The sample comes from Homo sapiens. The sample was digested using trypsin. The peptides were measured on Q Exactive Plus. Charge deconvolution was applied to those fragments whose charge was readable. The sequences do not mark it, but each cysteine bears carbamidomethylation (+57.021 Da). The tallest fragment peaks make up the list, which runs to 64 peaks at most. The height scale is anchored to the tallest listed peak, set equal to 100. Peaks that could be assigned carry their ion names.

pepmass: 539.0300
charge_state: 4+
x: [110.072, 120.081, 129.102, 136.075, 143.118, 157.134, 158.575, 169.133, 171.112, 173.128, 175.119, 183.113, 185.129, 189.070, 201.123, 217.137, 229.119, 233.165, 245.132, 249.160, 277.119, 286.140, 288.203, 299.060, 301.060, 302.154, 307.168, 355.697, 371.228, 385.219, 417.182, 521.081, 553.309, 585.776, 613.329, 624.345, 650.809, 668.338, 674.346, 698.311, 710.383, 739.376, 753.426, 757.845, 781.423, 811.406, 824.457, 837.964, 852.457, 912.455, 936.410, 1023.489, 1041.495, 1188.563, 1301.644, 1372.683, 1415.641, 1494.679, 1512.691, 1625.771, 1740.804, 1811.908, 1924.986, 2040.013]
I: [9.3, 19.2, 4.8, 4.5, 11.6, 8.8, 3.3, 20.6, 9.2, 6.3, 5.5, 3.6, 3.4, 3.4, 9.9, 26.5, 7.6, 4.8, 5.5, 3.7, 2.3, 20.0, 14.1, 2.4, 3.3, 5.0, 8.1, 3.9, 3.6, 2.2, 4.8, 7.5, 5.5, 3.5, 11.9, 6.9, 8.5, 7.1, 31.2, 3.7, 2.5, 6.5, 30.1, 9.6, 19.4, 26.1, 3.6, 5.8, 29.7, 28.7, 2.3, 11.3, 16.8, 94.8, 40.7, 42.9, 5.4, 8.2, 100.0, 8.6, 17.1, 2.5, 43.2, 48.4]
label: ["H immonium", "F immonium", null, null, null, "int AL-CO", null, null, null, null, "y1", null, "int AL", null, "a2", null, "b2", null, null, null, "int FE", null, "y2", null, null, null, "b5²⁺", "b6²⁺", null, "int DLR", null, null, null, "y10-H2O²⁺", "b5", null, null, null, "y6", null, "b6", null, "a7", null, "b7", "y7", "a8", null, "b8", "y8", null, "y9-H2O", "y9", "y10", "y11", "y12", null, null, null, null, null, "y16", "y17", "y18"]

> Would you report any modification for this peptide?
No modifications to list.

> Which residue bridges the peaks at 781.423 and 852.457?
Observed difference: 71.034. Matching residue: alanine (A). Residue mass: 71.037.

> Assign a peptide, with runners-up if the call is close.
LDLRDPAALFETHGAEEIR 0.99